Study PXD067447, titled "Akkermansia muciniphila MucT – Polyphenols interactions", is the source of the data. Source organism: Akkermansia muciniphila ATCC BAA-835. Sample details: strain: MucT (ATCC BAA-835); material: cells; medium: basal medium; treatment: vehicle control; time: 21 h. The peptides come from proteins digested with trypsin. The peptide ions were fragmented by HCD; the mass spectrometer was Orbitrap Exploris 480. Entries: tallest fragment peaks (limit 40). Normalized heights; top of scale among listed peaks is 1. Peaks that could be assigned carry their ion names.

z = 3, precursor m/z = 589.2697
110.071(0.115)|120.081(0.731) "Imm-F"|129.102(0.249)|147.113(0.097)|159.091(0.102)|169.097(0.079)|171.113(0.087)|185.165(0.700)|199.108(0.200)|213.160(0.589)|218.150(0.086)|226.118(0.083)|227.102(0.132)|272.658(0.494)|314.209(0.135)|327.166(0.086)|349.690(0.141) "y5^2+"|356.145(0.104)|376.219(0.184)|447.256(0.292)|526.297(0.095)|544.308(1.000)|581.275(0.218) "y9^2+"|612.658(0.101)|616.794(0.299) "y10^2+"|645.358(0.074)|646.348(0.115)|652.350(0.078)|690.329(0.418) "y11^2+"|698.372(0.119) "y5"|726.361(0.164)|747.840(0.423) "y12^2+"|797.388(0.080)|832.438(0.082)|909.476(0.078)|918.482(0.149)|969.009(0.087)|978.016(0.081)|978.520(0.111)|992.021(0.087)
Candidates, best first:
- GDVDFAYANDFGRYR	strong
Theoretical neutral mass: 1764.7856 Da | Intensity explained: 27% | Bonds covered: 5 of 14 | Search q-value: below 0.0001 | Protein match: Twitching motility protein (Amuc_0165, B2ULW5) | Precursor neutral mass: 1764.787 Da | Order not shown by the fragments: G1-V3, Y7-D10, F11-R15
Likely interfering peptide: VLTPEEAASLIKHGHHIGLSGFTPAGTAK (5+), giving 147.113 (y1), 213.160 (b2), 218.150 (y2), 314.209 (b3), 376.219 (y4), 447.256 (y5), 544.308 (y6), 645.358 (y7)